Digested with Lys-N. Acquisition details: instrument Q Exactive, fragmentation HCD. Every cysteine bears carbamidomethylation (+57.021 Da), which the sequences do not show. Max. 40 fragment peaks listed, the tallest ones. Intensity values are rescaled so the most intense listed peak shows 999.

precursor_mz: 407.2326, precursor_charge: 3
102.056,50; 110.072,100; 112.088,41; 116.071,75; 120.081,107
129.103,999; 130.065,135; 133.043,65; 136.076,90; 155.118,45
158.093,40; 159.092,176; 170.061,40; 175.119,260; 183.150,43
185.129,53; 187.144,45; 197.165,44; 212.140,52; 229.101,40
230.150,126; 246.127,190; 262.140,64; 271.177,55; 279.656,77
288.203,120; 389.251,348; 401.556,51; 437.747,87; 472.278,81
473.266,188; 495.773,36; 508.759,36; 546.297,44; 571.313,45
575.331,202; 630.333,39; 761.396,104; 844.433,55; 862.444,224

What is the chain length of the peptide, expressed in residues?
Residue count: 10.

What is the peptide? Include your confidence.
1. KTKTGEWTLR	very high

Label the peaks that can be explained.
[(175.119, "y1"), (288.203, "y2"), (389.251, "y3"), (575.331, "y4"), (761.396, "y6"), (862.444, "y7"), (495.773, "y8^2"), (546.297, "y9^2"), (230.150, "b2"), (158.093, "y1-NH3"), (271.177, "y2-NH3"), (279.656, "y4-NH3^2"), (844.433, "y7-H2O"), (212.140, "b2-H2O"), (401.556, "p-NH3^3"), (102.056, "immonium E"), (112.088, "immonium R-NH3"), (159.092, "immonium W")]

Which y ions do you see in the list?
y1, y2, y3, y4, y6, y7, y8 and y9.